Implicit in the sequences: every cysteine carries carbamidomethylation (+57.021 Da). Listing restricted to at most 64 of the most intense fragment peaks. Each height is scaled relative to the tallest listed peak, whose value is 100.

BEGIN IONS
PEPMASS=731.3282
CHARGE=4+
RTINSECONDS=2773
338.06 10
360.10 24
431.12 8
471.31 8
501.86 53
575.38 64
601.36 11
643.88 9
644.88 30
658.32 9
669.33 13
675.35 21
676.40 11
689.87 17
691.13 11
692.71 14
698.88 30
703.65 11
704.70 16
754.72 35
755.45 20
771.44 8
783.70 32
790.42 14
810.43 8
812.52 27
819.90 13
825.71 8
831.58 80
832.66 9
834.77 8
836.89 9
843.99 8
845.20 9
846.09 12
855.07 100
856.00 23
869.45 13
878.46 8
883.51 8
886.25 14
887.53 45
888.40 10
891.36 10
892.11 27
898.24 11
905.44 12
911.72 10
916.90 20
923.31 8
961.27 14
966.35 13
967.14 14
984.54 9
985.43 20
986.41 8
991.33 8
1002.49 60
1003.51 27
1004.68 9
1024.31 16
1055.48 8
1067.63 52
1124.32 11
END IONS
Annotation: {"675.35": "y6+", "905.44": "y8+", "1002.49": "y9+", "501.86": "y9++", "575.38": "y10++", "754.72": "y13++", "923.31": "y16++", "966.35": "y17++", "644.88": "y17+++", "991.33": "b10+", "643.88": "b13++", "887.53": "b17++", "961.27": "b18++", "658.32": "y6-NH3+", "984.54": "y9-H2O+", "985.43": "y9-NH3+", "698.88": "b14-H2O++", "878.46": "b17-H2O++", "790.42": "y7+ or b8+", "676.40": "y6+ isotope", "986.41": "y9-NH3+ isotope", "1003.51": "y9+ isotope"}
Possible sequences:
- [+27.9949]-M[+15.9949]GQAGSTISNSHAQPFDFPDDSQNAKK, probability 30%
- M[+15.9949]GQAGSTIS[+27.9949]NSHAQPFDFPDDSQNAKK, probability 20%
- M[+15.9949]GQAGS[+27.9949]TISNSHAQPFDFPDDSQNAKK, probability 15%
- M[+15.9949]GQAGST[+27.9949]ISNSHAQPFDFPDDSQNAKK, probability 10%
The site of the modification is ambiguous.
Precursor neutral mass: 2921.284 Da

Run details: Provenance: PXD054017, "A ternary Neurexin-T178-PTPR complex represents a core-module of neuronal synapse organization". Organisms in this study: Mus musculus and Rattus norvegicus. Conditions of this sample: material: brain membrane fraction; treatment: affinity purification with anti-NXPH3; method: Orbitrap Elite, CID top10. The peptides result from digestion with trypsin. Fragmentation = CID. Fragment tolerance: 0.5 m/z.